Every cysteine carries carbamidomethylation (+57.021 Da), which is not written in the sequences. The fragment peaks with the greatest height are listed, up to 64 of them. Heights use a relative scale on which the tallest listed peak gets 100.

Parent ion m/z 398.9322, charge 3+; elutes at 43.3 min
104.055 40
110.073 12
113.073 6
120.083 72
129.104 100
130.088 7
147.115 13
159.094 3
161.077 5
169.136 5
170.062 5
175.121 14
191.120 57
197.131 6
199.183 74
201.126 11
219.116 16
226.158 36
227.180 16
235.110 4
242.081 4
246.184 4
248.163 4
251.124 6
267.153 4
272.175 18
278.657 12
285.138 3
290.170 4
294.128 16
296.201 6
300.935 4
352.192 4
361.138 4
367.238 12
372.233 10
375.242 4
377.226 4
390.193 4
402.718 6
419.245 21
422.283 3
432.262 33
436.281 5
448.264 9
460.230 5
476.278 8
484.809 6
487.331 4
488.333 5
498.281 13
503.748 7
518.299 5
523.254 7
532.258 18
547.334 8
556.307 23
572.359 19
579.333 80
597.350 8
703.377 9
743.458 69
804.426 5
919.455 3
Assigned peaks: 147.115 = y(1); 246.184 = y(2); 377.226 = y(3); 448.264 = y(4); 547.334 = y(5); 743.458 = y(7); 372.233 = y(7)++; 436.281 = y(8)++; 484.809 = y(9)++; 227.180 = b(2); 129.104 = y(1)-H2O; 130.088 = y(1)-NH3; 199.183 = a(2); 296.201 = internal-PVV; 367.238 = internal-PVVA; 422.283 = internal-PKPV; 498.281 = internal-PVVAM; 597.350 = internal-PVVAMV; 104.055 = immonium M
Top hit: IIPKPVVAMVK
Probability: 0.99
Lower-ranked matches: n/a
Molecular formula: C57H103N13O12S
Theoretical neutral mass: 1193.7570 Da
Error: +14.9 ppm
Share of listed intensity explained: 40%
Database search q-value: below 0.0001
Measured neutral mass: 1193.775 Da
Order not shown by the fragments: P5-V6
Likely co-fragmented peptide: MGSDTFHFPR/3 at m/z 398.86, with 175.121 = y(1); 272.175 = y(2); 419.245 = y(3); 556.307 = y(4); 703.377 = y(5); 804.426 = y(6); 919.455 = y(7)

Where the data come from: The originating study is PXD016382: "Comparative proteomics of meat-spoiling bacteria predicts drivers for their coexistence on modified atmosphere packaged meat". Proteins were cut into peptides with trypsin. Data were collected with HCD fragmentation on Q Exactive HF-X.